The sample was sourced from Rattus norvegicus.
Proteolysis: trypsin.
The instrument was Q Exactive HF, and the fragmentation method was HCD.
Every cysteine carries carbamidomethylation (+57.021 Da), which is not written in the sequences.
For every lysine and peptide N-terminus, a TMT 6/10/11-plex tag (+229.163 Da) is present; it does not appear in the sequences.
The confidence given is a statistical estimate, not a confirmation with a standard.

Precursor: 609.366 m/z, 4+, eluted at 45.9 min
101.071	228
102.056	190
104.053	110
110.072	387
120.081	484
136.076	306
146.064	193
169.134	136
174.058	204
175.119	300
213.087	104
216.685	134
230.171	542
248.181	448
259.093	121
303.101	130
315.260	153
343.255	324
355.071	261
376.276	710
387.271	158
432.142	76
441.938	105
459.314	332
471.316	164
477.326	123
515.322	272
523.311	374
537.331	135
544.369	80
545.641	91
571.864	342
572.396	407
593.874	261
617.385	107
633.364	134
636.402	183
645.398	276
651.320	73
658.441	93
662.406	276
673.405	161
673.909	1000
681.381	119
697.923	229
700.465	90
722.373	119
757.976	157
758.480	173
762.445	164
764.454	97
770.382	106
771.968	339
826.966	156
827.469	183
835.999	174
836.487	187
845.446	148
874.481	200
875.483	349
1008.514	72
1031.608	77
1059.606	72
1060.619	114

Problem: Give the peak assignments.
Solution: 376.28 -> y1 +K, 523.31 -> y2 +M(ox), 636.40 -> y3 +I, 764.45 -> y4 +Q, 343.26 -> b1 +I, 515.32 -> b5(2+), 571.86 -> b6(2+) +I, 645.40 -> b7(2+) +F, 673.91 -> b8(2+) +G, 771.97 -> b10(2+) +PV, 836.00 -> b11(2+) +Q, 459.31 -> y2-CH4SO, 572.40 -> y3-CH4SO, 875.48 -> y5-NH3, 315.26 -> a1, 101.07 -> immonium Q, 102.06 -> immonium E, 104.05 -> immonium M, 120.08 -> immonium F, 230.17 -> intact tag

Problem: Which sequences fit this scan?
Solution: IAKEEIFGPVQQIM(ox)K
Reliability: confident

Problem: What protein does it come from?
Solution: Aldehyde dehydrogenase 1A1 (Aldh1a1, P51647), residues 396 to 410; number of other genes with the same peptide: 3.